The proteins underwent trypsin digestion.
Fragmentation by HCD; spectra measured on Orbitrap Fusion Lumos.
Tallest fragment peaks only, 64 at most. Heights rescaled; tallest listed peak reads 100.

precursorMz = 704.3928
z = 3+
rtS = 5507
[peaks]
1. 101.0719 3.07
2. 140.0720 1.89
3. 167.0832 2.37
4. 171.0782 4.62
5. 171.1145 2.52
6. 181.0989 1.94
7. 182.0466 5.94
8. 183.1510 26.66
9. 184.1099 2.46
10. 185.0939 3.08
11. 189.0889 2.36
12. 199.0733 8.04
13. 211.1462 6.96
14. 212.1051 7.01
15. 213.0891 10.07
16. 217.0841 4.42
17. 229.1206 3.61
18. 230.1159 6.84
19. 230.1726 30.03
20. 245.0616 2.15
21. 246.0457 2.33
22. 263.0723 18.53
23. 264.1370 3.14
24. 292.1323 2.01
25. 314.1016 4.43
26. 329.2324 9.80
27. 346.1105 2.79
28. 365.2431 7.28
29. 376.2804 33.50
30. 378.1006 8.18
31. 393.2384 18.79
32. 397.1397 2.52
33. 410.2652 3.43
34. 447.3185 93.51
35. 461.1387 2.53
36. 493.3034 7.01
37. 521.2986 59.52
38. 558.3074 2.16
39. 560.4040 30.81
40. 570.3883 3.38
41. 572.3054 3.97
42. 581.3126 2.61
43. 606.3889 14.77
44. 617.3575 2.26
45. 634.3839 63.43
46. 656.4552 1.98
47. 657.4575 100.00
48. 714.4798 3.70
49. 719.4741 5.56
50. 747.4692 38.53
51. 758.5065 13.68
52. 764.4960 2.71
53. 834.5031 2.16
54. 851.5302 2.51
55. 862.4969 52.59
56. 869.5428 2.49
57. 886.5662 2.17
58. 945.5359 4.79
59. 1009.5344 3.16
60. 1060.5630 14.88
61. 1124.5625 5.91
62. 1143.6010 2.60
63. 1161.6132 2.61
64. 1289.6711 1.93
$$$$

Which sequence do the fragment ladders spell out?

The precursor, m/z 704.3928 with charge state 3+, has neutral mass 2110.157 Da.

y series, C-terminal residue first, counted from water plus a proton (19.018):
y1 376.2804: +357.2626 = K(+229.16)
y2 447.3185: +71.0381 = A
y3 560.4040: +113.0855 = L/I
y4 657.4575: +97.0535 = P
y5 758.5065: +101.0490 = T
y6 886.5662: +128.0597 = Q
MH+ exceeds the last y ion by 1224.60, corresponding to a gap that this step does not resolve

b ions, from the N-terminus, starting at a proton (1.007):
b1 393.2384: +392.2311 = Y with the terminal +229.16
b2 521.2986: +128.0602 = Q
b3 634.3839: +113.0853 = L/I
b4 747.4692: +113.0853 = L/I
b5 862.4969: +115.0277 = D
b6 1009.5344: +147.0375 = M(+15.99)
b7 1124.5625: +115.0281 = D

From b 1124.5625, y 886.5662 and the neutral mass: 101.04 = T

[+229.1629]-YQLLDM[+15.9949]DTQTPIAK[+229.1629] is the matched peptide, and its calculated mass is 2110.139 Da. These steps cannot tell L from I.

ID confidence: very strong
Peak annotations: 376.28 y_1+ +K[+229.1629]; 447.32 y_2+ +A; 560.40 y_3+ +I; 657.46 y_4+ +P; 329.23 y_4++; 758.51 y_5+ +T; 886.57 y_6+ +Q; 393.24 b_1+ +[+229.1629]-Y; 521.30 b_2+ +Q; 634.38 b_3+ +L; 747.47 b_4+ +L; 862.50 b_5+ +D; 1009.53 b_6+ +M[+15.9949]; 1124.56 b_7+ +D; 869.54 y_6-NH3+; 617.36 b_3-NH3+; 945.54 b_6-CH4SO+; 1060.56 b_7-CH4SO+; 1161.61 b_8-CH4SO+; 1289.67 b_9-CH4SO+; 365.24 a_1+; 493.30 a_2+; 606.39 a_3+; 719.47 a_4+; 834.50 a_5+; 183.15 PI-CO internal; 189.09 DT-CO internal; 199.07 DT-H2O internal; 211.15 PI internal; 212.11 TQ-H2O internal; 217.08 DT internal; 229.12 LD internal; 230.12 TQ internal; 263.07 DM[+15.9949] internal; 378.10 DM[+15.9949]D internal; 101.07 imm. Q; 230.17 whole tag